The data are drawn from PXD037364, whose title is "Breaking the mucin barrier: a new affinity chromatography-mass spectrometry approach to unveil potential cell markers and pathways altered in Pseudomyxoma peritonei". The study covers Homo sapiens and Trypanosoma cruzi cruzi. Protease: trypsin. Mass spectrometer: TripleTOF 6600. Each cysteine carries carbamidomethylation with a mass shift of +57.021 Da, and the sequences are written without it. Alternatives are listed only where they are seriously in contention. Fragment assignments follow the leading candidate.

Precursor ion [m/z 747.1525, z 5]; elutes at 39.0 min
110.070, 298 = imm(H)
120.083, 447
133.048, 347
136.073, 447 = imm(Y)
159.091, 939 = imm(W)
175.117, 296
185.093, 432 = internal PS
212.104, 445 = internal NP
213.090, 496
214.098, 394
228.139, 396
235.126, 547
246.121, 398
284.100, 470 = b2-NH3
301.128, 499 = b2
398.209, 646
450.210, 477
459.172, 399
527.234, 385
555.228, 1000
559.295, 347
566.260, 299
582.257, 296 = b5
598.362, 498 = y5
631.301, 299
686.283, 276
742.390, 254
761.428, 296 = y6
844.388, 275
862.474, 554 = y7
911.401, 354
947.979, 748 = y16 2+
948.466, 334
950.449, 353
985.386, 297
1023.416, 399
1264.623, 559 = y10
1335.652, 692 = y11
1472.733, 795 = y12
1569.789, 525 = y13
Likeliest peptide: WNPSPPACEPNSCINLPDIPHASWETYPRPTK [90%]
PTMs: only the fixed ones; Theoretical neutral mass: 3730.7297 Da; Intensity explained: 47%; Cleavages seen: 10 of 31; Protein match: C4b-binding protein alpha chain (C4BPA, P04003); Residues: 287-318; Precursor neutral mass: 3730.726 Da; Order not fixed by the main ion series: W1-N2, P3-P5, P6-L16, P17-I19, S23-E25, P28-K32